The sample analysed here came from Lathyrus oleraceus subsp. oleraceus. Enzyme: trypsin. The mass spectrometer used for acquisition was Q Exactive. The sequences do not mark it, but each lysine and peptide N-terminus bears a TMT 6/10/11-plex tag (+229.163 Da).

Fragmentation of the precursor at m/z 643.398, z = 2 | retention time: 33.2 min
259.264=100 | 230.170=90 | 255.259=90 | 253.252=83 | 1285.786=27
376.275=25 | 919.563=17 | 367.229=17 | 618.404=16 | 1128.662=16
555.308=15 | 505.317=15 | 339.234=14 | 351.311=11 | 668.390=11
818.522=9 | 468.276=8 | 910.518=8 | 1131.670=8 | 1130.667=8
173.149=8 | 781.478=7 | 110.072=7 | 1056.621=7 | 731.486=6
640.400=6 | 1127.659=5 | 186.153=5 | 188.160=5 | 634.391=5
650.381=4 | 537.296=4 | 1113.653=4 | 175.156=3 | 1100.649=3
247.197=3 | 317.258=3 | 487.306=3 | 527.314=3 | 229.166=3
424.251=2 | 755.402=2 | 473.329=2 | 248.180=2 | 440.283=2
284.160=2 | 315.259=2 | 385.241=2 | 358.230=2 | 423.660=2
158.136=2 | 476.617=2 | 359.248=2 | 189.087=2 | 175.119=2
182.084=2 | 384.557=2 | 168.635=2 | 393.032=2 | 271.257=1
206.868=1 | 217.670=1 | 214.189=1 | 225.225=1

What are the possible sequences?
1) HTSLLEK: 0.99

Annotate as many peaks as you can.
mz,ion
110.072,imm(H)
230.170,intact tag
339.234,a1
359.248,y1-NH3
367.229,b1
376.275,y1
440.283,a2
468.276,b2
487.306,y2-H2O
505.317,y2
527.314,a3
537.296,b3-H2O
555.308,b3
618.404,y3
634.391,precursor-H2O++
640.400,a4
650.381,b4-H2O
668.390,b4
731.486,y4
781.478,b5
818.522,y5
910.518,b6
919.563,y6
1285.786,precursor

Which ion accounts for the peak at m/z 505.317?
Identity of m/z 505.317: y2 - the last 2 residues (EK), charge 1+.